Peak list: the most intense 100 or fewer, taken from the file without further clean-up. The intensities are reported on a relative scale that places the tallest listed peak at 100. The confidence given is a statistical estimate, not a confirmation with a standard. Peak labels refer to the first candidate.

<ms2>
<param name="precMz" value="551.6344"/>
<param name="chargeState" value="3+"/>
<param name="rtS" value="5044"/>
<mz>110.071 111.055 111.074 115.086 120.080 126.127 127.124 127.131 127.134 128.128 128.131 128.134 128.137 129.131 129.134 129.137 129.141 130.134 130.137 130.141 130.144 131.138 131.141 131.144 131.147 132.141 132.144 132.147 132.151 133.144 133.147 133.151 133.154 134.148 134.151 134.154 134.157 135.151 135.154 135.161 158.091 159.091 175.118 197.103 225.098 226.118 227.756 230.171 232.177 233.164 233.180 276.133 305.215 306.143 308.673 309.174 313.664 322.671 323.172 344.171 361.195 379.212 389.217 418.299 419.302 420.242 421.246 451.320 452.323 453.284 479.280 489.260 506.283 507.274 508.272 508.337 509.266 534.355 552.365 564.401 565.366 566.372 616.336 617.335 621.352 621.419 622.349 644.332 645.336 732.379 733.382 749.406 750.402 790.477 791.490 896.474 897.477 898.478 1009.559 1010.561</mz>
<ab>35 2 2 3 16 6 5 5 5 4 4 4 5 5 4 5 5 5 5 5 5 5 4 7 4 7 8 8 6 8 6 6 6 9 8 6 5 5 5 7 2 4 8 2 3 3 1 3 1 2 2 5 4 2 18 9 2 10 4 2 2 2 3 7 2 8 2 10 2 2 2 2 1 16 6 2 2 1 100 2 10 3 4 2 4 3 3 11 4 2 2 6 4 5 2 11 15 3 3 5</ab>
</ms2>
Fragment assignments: y1 +R 175.118 | y2 +W 361.195 | y4 +LF 621.352 | y5 +Q 749.406 | y6 +F 896.474 | y7 +I 1009.559 | b1 +[TMTpro]-D 420.242 | b2 +S 507.274 | b3 +H 644.332 | b3++ 322.671 | b4++ +I 379.212 | y1-NH3 158.091 | y2-NH3 344.171 | y5-NH3 732.379 | b2-H2O 489.260 | b3-H2O++ 313.664 | a2 479.280 | a3 616.336 | int(SH-CO) 197.103 | int(SH) 225.098 | int(FQ) 276.133 | int(IFQ) 389.217 | immonium H 110.071 | immonium F 120.080 | immonium W 159.091 | cleaved tag 305.215 | reporter ion 126.127 | reporter ion 127.124 | reporter ion 127.131 | reporter ion 127.134 | reporter ion 128.128 | reporter ion 128.131 | reporter ion 128.134 | reporter ion 128.137 | reporter ion 129.131 | reporter ion 129.134 | reporter ion 129.137 | reporter ion 129.141 | reporter ion 130.134 | reporter ion 130.137 | reporter ion 130.141 | reporter ion 130.144 | reporter ion 131.138 | reporter ion 131.141 | reporter ion 131.144 | reporter ion 131.147 | reporter ion 132.141 | reporter ion 132.144 | reporter ion 132.147 | reporter ion 132.151 | reporter ion 133.144 | reporter ion 133.147 | reporter ion 133.151 | reporter ion 133.154 | reporter ion 134.148 | reporter ion 134.151 | reporter ion 134.154 | reporter ion 134.157 | reporter ion 135.151 | reporter ion 135.154 | reporter ion 135.161 | immonium H 13C 111.074 | b3++ 13C 323.172 | b1 13C 421.246 | a3 13C 617.335 | b3 13C 645.336 | y5-NH3 13C 733.382
Candidate sequences:
1. [TMTpro]-DSHIFQLFWR (prob. 99%)
Modified residues: a TMTpro tag on the N-terminus
Elemental formula: C73[13C]7H114N18[15N]2O18
Precursor error: +1.1 ppm
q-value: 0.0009
Precursor neutral mass: 1651.881 Da
Order not shown by the fragments: L7-F8

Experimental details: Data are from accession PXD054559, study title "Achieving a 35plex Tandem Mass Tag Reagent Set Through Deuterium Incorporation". Source species: Homo sapiens. Conditions of this sample: material: cells. The digestion used trypsin. The spectra were recorded with HCD fragmentation.